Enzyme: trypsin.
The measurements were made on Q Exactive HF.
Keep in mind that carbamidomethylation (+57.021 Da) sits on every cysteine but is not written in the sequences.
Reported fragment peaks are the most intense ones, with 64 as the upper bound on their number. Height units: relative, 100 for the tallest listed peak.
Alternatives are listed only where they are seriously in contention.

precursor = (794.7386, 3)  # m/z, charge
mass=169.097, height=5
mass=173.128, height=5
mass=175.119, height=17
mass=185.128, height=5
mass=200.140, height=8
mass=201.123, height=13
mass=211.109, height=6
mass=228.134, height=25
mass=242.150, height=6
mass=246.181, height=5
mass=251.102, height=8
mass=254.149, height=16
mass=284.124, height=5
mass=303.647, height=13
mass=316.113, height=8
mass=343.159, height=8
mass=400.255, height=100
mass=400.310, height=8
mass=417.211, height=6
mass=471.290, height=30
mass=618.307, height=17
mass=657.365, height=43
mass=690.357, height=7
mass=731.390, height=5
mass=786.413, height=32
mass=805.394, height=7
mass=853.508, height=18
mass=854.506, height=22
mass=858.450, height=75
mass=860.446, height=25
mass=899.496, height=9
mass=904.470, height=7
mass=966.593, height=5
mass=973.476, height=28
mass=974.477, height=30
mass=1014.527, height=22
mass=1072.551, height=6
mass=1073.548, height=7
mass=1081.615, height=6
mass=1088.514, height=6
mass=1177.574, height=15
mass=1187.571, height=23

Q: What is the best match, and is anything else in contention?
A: LASYIQEVDSVYDIEWAPGVK [90%]

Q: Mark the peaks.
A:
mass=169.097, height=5 [int(AP)]
mass=173.128, height=5 [unassigned]
mass=175.119, height=17 [unassigned]
mass=185.128, height=5 [b2]
mass=200.140, height=8 [unassigned]
mass=201.123, height=13 [unassigned]
mass=211.109, height=6 [unassigned]
mass=228.134, height=25 [unassigned]
mass=242.150, height=6 [int(IQ)]
mass=246.181, height=5 [y2]
mass=251.102, height=8 [int(SY)]
mass=254.149, height=16 [b3-H2O]
mass=284.124, height=5 [unassigned]
mass=303.647, height=13 [unassigned]
mass=316.113, height=8 [unassigned]
mass=343.159, height=8 [unassigned]
mass=400.255, height=100 [y4]
mass=400.310, height=8 [unassigned]
mass=417.211, height=6 [b4-H2O]
mass=471.290, height=30 [y5]
mass=618.307, height=17 [unassigned]
mass=657.365, height=43 [y6]
mass=690.357, height=7 [unassigned]
mass=731.390, height=5 [unassigned]
mass=786.413, height=32 [y7]
mass=805.394, height=7 [b7]
mass=853.508, height=18 [unassigned]
mass=854.506, height=22 [unassigned]
mass=858.450, height=75 [unassigned]
mass=860.446, height=25 [unassigned]
mass=899.496, height=9 [y8]
mass=904.470, height=7 [b8]
mass=966.593, height=5 [unassigned]
mass=973.476, height=28 [unassigned]
mass=974.477, height=30 [y17++]
mass=1014.527, height=22 [y9]
mass=1072.551, height=6 [unassigned]
mass=1073.548, height=7 [unassigned]
mass=1081.615, height=6 [unassigned]
mass=1088.514, height=6 [b10-H2O]
mass=1177.574, height=15 [y10]
mass=1187.571, height=23 [b11-H2O]